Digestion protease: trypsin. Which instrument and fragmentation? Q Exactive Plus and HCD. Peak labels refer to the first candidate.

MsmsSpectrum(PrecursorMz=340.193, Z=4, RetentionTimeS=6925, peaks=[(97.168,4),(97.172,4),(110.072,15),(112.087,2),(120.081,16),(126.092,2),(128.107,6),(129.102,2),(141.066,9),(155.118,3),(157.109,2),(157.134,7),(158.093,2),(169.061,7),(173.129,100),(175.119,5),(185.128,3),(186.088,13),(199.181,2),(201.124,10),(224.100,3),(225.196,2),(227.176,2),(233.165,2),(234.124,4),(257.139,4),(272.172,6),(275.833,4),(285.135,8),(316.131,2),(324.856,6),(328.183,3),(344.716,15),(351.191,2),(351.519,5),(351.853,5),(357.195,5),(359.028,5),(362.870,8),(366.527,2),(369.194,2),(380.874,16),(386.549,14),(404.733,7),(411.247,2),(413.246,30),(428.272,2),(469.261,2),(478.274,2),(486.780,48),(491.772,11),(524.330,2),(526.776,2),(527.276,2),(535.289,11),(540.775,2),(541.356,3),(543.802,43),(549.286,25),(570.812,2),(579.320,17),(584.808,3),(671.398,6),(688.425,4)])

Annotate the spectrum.
175.119: y1 +R, 272.172: y2 +P, 428.272: y3 +R, 541.356: y4 +L, 688.425: y5 +F, 344.716: y5(2+), 413.246: y6(2+) +H, 275.833: y6(3+), 486.780: y7(2+) +F, 324.856: y7(3+), 579.320: y9(2+) +AN, 386.549: y9(3+), 201.124: b2 +SL, 543.802: b9(2+), 362.870: b9(3+), 157.109: y1-H2O, 158.093: y1-NH3, 411.247: y3-NH3, 524.330: y4-NH3, 671.398: y5-NH3, 404.733: y6-NH3(2+), 570.812: y9-NH3(2+), 173.129: a2, 157.134: int LA-CO, 185.128: int LA, 186.088: int AN, 257.139: int FH-CO, 285.135: int FH, 110.072: Imm-H, 112.087: Imm-R-NH3, 120.081: Imm-F

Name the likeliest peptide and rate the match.
SLANFHFLRPR
Probability correct: 99%
Close rivals: none

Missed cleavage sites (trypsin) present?
None.

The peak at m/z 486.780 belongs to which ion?
m/z 486.780 is y7(2+): the last 7 residues (FHFLRPR), charge 2+.